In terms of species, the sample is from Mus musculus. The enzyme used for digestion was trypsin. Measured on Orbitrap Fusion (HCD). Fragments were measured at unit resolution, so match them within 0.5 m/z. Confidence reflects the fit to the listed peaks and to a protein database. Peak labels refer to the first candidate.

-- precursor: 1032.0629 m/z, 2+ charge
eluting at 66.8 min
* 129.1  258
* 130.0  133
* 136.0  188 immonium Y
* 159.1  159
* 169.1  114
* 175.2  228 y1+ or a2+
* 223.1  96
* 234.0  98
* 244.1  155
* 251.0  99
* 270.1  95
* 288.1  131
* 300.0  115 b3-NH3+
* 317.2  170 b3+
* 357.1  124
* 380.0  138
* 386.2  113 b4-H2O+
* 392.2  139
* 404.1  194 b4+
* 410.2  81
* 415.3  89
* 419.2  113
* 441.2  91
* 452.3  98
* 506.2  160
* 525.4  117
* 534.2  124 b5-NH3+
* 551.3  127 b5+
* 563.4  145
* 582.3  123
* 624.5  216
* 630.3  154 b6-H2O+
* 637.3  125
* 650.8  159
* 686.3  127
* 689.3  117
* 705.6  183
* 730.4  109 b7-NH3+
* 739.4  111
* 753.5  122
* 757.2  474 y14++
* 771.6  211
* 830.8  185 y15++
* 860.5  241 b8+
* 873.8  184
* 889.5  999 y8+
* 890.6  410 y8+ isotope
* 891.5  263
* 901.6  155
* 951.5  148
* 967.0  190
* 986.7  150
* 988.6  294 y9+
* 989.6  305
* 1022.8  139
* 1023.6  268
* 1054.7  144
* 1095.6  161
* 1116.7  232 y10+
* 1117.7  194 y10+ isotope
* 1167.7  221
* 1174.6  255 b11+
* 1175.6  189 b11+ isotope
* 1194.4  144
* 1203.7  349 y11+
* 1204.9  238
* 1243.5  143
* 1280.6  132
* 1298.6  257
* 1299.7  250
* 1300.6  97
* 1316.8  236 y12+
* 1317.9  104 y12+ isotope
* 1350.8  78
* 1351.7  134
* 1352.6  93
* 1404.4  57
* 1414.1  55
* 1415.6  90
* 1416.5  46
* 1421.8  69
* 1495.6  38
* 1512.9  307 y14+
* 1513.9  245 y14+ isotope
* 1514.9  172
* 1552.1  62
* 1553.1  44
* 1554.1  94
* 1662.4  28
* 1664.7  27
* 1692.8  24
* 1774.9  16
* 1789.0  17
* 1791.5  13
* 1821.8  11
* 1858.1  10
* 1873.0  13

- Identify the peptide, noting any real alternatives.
  MANSFPVLSKVPGYGLQVR (near certain, 99%)

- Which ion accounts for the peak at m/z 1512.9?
  m/z 1512.9 is labelled y14+, which refers to the last 14 residues (PVLSKVPGYGLQVR), charge 1+.

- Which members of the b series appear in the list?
  b3, b4, b5, b8 and b11.

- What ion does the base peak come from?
  m/z 889.5 = y8+; the last 8 residues (PGYGLQVR), charge 1+.

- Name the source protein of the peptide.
  Pre-mRNA-splicing factor CWC25 homolog (Cwc25, Q9DBF7), residues 214 to 232.